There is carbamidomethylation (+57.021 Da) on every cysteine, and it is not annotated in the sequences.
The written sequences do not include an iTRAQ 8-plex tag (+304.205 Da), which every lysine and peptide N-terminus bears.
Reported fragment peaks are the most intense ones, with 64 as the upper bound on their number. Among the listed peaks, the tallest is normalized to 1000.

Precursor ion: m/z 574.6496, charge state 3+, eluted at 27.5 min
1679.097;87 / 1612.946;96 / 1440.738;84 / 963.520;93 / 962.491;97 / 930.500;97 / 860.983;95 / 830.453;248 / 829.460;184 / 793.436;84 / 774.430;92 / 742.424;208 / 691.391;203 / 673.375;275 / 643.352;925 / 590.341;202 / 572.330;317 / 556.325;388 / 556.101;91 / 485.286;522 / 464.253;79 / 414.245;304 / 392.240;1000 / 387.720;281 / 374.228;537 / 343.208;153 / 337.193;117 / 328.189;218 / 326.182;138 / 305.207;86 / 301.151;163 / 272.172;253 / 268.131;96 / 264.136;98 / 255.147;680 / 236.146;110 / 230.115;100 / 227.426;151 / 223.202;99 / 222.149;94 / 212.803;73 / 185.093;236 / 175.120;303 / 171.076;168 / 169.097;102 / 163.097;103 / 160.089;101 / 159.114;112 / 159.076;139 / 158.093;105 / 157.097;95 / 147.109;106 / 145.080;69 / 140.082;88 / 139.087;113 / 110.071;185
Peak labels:
158.09,y1-NH3
159.08,int SA
169.10,int AP
175.12,y1
230.12,int SAA
255.15,y2-NH3
272.17,y2
301.15,int SAAA
326.18,y3-NH3
343.21,y3
392.24,b1
414.25,y4
485.29,y5
556.33,y6
572.33,b3-H2O
590.34,b3
643.35,y7
673.38,b4-H2O
691.39,b4
742.42,y8
774.43,b5-H2O
829.46,y9
930.50,y10
962.49,b7-H2O
Likeliest peptide: SPTTTTSVSAAAAPR [99%]
PTMs: only the fixed ones | Chemical formula: C65[13C]7H124N21[15N]O26 | Share of listed intensity explained: 62%

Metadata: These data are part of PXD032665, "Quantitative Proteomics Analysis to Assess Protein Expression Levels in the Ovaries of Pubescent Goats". The material is from Capra hircus. The protein sample was treated with trypsin for digestion. The instrument used was Q Exactive HF.